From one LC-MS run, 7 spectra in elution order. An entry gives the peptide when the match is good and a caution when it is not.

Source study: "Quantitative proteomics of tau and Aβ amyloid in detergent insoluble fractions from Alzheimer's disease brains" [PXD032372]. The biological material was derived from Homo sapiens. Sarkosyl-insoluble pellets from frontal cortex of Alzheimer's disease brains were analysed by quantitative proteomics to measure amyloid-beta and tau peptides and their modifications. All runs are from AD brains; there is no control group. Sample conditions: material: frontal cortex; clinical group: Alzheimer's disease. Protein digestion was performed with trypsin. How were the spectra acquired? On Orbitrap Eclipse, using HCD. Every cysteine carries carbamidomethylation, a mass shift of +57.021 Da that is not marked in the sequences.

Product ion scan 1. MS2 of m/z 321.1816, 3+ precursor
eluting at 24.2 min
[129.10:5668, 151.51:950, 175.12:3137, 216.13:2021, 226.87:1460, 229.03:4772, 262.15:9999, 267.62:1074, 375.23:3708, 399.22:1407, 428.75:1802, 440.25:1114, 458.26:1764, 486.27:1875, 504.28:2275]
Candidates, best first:
1. SKLEELSR, probability 0.99
Share of listed intensity explained: 64%
Assignments:
175.12,y1+
216.13,b2+
262.15,y2+
375.23,y3+
428.75,y7-H2O++
440.25,b4-H2O+
458.26,b4+
486.27,y4-H2O+
504.28,y4+

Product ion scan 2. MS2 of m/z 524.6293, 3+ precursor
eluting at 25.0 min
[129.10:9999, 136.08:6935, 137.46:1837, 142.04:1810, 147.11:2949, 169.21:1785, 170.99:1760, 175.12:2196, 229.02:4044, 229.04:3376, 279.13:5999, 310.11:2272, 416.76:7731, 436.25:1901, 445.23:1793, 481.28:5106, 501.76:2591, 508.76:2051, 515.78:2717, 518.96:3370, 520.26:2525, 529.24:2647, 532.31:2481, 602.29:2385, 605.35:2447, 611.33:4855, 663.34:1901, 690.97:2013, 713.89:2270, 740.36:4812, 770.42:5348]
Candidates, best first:
1. KGRPGDEPLPRPPR, probability 0.60
Assignments:
175.12,y1+
416.76,y7++
481.28,y8++
518.96,precursor-NH3+++
605.35,y5-NH3+
611.33,b6+
713.89,y13-NH3++
740.36,b7+

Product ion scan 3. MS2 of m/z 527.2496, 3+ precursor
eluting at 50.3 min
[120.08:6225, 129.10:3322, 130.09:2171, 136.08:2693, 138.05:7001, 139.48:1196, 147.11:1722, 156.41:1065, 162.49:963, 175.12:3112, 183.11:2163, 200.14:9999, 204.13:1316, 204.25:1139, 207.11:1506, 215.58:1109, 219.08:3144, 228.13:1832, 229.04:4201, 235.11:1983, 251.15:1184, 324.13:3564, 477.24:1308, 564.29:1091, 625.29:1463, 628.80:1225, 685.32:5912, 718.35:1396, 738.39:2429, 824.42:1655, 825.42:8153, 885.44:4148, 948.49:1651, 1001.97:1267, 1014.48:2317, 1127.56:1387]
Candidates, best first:
1. AM(+15.99)AYLESINCVHR, probability 0.99
Share of listed intensity explained: 24%
Assignments:
136.08,imm(Y)
175.12,y1+
219.08,b2+
564.29,y9++
685.32,y5+
885.44,y7+
1014.48,y8+
1127.56,y9+

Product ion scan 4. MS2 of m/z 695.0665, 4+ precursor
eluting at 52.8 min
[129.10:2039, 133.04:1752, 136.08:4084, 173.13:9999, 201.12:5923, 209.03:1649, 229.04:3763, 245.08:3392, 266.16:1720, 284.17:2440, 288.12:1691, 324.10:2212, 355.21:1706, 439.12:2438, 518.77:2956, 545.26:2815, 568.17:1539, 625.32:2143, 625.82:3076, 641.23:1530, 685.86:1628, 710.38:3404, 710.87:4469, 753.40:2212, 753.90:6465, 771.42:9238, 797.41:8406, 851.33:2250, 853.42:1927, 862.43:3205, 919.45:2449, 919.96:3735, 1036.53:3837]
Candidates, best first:
1. TVYCDETADESSGINVHQPTAFAHK, probability 0.90
Share of listed intensity explained: 85%
Assignments:
129.10,y1-H2O+
133.04,imm(C(cam))
136.08,imm(Y)
173.13,a2+
201.12,b2+
245.08,int(DE)
266.16,y2-H2O+
284.17,y2+
288.12,int(TAD)
324.10,int(YC)
355.21,y3+
518.77,y9++
568.17,int(YCDE)
625.32,y11++
625.82,y11++ iso1
710.38,y13++
710.87,y13++ iso1
753.40,y7-H2O+
753.90,y14++
771.42,y7+
797.41,y15++
851.33,b7-H2O+
853.42,y16-NH3++
919.45,y17++
919.96,y17++ iso1
1036.53,y9+

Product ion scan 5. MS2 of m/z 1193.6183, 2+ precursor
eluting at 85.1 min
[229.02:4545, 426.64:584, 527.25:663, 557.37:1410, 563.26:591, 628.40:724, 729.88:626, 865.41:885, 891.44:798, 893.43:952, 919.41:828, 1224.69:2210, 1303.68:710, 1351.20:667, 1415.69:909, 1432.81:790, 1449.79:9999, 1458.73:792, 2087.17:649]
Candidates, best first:
1. TSSSSLTSSVPGAPQLEEAPLTVK, probability 0.60
Assignments:
557.37,y5+
563.26,b6+
628.40,y6+
1224.69,y11+
1449.79,y14+

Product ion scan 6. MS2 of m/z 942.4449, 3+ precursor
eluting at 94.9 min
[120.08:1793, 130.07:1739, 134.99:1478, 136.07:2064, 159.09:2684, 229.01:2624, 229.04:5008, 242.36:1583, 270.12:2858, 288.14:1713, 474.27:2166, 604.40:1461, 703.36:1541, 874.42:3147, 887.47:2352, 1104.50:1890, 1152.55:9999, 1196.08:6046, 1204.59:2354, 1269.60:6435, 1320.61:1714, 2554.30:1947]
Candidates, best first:
1. WTFSPSCLVAYRPEEDANLDVAER, probability 0.90
Share of listed intensity explained: 64%
Assignments:
120.08,imm(F)
136.07,imm(Y)
159.09,imm(W)
270.12,b2-H2O+
288.14,b2+
474.27,y4+
874.42,y15++
887.47,y8+
1152.55,y20++
1196.08,y21++
1269.60,y22++

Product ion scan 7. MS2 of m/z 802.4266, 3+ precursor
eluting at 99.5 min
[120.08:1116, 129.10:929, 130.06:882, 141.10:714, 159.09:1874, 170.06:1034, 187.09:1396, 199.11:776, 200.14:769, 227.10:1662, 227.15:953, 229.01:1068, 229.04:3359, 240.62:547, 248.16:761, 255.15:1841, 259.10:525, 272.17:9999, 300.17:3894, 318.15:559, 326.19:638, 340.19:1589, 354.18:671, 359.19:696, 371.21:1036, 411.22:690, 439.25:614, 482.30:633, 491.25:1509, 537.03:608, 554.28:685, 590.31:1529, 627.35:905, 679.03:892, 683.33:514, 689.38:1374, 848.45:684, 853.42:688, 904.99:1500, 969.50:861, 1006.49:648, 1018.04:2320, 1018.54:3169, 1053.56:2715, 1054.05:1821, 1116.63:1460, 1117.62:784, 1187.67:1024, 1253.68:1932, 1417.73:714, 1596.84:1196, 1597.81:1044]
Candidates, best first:
1. WIAPELVDEVHSNLLVVDQTK, probability 0.99
Share of listed intensity explained: 64%
Assignments:
129.10,y1-H2O+
159.09,imm(W)
199.11,int(PE-CO)
227.10,int(PE)
248.16,y2+
272.17,a2+
300.17,b2+
340.19,int(PEL)
359.19,y3-NH3+
371.21,b3+
411.22,int(IAPE)
439.25,int(PELV)
491.25,y4+
590.31,y5+
627.35,y11++
683.33,int(PELVDE)
689.38,y6+
848.45,y15++
904.99,y16++
969.50,y17++
1018.04,y18++
1018.54,y18++ iso1
1053.56,y19++
1116.63,y10+
1253.68,y11+
1596.84,y14+